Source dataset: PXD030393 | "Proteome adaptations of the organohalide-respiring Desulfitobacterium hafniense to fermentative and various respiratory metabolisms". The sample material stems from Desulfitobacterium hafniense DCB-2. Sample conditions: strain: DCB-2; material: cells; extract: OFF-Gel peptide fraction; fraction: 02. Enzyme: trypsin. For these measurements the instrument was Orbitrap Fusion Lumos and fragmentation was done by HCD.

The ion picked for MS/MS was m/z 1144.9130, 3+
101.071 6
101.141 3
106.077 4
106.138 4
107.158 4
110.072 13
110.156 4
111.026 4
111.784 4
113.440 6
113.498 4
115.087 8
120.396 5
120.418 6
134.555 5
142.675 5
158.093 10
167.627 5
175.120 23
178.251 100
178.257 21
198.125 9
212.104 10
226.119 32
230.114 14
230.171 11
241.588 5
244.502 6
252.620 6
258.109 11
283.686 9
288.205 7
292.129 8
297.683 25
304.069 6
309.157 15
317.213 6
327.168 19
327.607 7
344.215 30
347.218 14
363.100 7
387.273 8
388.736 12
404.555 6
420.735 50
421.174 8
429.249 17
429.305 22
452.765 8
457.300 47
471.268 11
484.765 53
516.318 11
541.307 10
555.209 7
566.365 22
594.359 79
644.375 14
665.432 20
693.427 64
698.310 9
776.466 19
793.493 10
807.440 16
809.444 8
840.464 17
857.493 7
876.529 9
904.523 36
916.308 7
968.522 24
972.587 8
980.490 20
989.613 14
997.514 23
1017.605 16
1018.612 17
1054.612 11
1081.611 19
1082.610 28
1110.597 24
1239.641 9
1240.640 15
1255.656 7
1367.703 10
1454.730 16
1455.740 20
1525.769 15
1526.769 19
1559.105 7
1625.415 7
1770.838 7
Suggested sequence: [TMT6plex]-NLHVM[Oxidation]QLPQTQQDEASQELW[Trp->Kynurenin]YQEVLR
ID confidence: 0.90
Alternatives: n/a
Mods: a TMT 6/10/11-plex tag on the N-terminus, oxidation on M5 and oxidation to kynurenine on W20
Calculated mass: 3431.6983 Da
Precursor error: +5.5 ppm
Intensity explained: 69%
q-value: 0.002
Neutral mass: 3431.717 Da
Order taken from the database: P8-E14
Explained peaks:
- b3+, 594.36
- b4+, 693.43
- b6++, 484.77
- b5++, 420.74
- b2+, 457.30
- b6-CH4SO+, 904.52
- internal-PQ, 226.12
- b1+, 344.22
- b3++, 297.68
- b6+, 968.52
- y8+, 1110.60
- y1+, 175.12
- y7+, 997.51
- a2+, 429.31
- a3+, 566.37
- y11+ M+1, 1455.74
- a4+, 665.43
- y7-NH3+, 980.49
- b5-CH4SO+, 776.47
- internal-PQT, 327.17
- b7+, 1081.61
- y12+ M+1, 1526.77
- b7-CH4SO+ M+1, 1018.61
- b5+, 840.46
- y11+, 1454.73
- y6+, 807.44
- b7-CH4SO+, 1017.61
- y12+, 1525.77
- internal-PQT-H2O, 309.16
- y5+, 644.38
- b4++, 347.22
- internal-QT, 230.11
- imm. H, 110.07
- y4+, 516.32
- internal-QE, 258.11
- tag ion, 230.17
- y1-NH3+, 158.09
- b7++, 541.31
- y10+, 1367.70
- internal-QT-H2O, 212.10
- internal-PQTQQD, 698.31
- internal-PQ-CO, 198.13
- y9+, 1239.64
- internal-YQE, 421.17
- internal-YQ, 292.13
- y3+, 387.27
- y2+, 288.21
- imm. Q, 101.07